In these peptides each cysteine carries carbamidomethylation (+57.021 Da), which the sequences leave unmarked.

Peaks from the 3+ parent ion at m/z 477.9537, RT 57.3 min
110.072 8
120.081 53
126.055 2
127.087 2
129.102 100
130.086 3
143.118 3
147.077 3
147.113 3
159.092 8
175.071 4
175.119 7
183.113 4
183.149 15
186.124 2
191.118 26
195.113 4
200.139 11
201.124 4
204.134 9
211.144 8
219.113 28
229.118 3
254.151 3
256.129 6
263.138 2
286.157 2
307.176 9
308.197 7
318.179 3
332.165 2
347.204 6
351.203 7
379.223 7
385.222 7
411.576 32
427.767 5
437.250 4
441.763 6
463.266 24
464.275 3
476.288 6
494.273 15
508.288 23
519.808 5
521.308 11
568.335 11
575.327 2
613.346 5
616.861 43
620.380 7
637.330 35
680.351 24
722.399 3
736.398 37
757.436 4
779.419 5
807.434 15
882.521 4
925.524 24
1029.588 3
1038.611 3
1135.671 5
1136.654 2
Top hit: AKPPLPAHVGLFGK, almost certain
Elemental formula: C69H110N18O15 | Precursor mass error: -0.4 ppm | Share of listed intensity explained: 54% | Bonds covered: 10 of 13 | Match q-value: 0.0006
Peak labels: y1 = 147.11, y2 = 204.13, y3 = 351.20, y5 = 521.31, y6 = 620.38, y7 = 757.44, y7 2+ = 379.22, y9 = 925.52, y9 2+ = 463.27, y10 = 1038.61, y10 2+ = 519.81, y11 = 1135.67, y11 2+ = 568.34, y12 2+ = 616.86, y12 3+ = 411.58, b2 = 200.14, y1-H2O = 129.10, y1-NH3 = 130.09, y2-H2O = 186.12, b2-NH3 = 183.11, int(PPL) = 308.20, int(GLF) = 318.18, int(PPLPA) = 476.29, int(PAHVGL) = 575.33, int(PPLPAH) = 613.35, imm H = 110.07, imm F = 120.08

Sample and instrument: The material is from Methylocystis hydrogenophila. The sample: strain: SC2; material: cells. Proteolytic enzyme: trypsin. Measurements were performed with Q Exactive as the instrument.